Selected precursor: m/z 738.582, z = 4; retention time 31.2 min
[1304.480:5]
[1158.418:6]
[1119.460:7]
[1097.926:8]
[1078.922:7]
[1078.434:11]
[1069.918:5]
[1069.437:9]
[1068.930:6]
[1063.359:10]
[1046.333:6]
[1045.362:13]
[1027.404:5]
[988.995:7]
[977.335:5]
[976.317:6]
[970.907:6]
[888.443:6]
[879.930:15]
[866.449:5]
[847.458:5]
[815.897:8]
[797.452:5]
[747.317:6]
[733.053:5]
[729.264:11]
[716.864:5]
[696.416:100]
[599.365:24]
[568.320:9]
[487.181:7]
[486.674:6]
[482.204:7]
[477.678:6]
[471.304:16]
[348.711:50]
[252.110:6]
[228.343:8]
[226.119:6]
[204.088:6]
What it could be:
- (carb)-AHTESC(cam)SC(cam)SLQQSPHADNTTPGAPARK 85%
- something else 15%
Modifications: carbamylation on the N-terminus, carbamidomethylation on C6 and carbamidomethylation on C8 | Formula: C117H187N41O45S2 | Share of listed intensity explained: 74% | Bonds covered: 13 of 26 | Precursor neutral mass: 2950.299 Da | Residues whose order the peaks leave open: A1-H2, T3-E4, S5-C6, S7-C8, Q12-S13, P14-N18, G22-A23, P24-K27
Ion assignments:
m/z 226.119: int(PGA)
m/z 252.110: b2
m/z 348.711: y7 2+
m/z 471.304: y4
m/z 482.204: b4
m/z 599.365: y6
m/z 696.416: y7
m/z 716.864: y14 2+
m/z 729.264: b6
m/z 797.452: y8
m/z 815.897: y16-NH3 2+
m/z 879.930: y17-NH3 2+
m/z 888.443: y17 2+
m/z 976.317: b8
m/z 1027.404: b18 2+
m/z 1045.362: b9-H2O
m/z 1063.359: b9
m/z 1068.930: b19-H2O 2+
m/z 1069.437: b19-NH3 2+
m/z 1119.460: b20-H2O 2+
m/z 1158.418: b10-H2O
m/z 1304.480: b11

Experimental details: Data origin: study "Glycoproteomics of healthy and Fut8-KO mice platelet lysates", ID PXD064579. Taxonomy: Mus musculus. Experimental condition: material: platelet lysate; extract: HILIC glycopeptide enrichment of tryptic peptides. The proteins were cleaved with trypsin. Which instrument and fragmentation? Orbitrap Exploris 480 and HCD.